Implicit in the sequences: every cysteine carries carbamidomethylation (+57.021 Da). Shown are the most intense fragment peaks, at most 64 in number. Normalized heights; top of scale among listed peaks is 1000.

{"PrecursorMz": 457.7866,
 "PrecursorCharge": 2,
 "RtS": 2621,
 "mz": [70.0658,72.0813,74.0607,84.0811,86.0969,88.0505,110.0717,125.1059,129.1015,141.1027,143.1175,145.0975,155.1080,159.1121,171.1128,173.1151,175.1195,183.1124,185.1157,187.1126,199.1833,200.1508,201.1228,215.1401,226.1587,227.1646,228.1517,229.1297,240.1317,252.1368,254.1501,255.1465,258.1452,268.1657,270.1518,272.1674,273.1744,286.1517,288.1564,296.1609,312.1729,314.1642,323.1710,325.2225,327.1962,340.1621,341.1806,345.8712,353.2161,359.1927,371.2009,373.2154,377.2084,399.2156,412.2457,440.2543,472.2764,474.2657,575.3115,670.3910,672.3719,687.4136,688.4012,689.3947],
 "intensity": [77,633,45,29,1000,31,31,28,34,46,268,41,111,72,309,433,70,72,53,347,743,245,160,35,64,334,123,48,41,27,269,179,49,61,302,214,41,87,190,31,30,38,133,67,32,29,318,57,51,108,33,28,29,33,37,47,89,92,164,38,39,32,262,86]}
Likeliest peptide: ILLTTTPR
Estimated probability: 99%
PTMs: none; Error: -1.1 ppm; Matched intensity: 35%; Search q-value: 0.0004; Protein: Capsular polysaccharide biosynthesis protein Cps4A (cps4A, A0A0H2UNF1); Stretches of unproven order: none
Ions assigned:
y1+ 175.1195
y2+ 272.1674
y3+ 373.2154
y4+ 474.2657
y5+ 575.3115
y5++ 288.1564
y6+ 688.4012
y2-NH3+ 255.1465
y6-H2O+ 670.3910
a2+ 199.1833
imm P 70.0658
imm T 74.0607
imm L/I 86.0969

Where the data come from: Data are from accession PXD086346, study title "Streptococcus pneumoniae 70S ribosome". Species sampled: Streptococcus pneumoniae TIGR4. Purified 70S ribosomes were lysed in LDS buffer with nuclease. 20 µg of protein was run partway into a 10% Bis-Tris gel and Coomassie stained. Each lane was cut into three slices and digested with trypsin. LC-MS/MS on a Q Exactive HF. Recorded for this sample: strain: TIGR4; material: purified 70S ribosome; genotype: wild type; extract: in-gel trypsin digest, three gel slices. The protein sample was treated with trypsin for digestion. Tandem mass spectra were obtained on Q Exactive HF.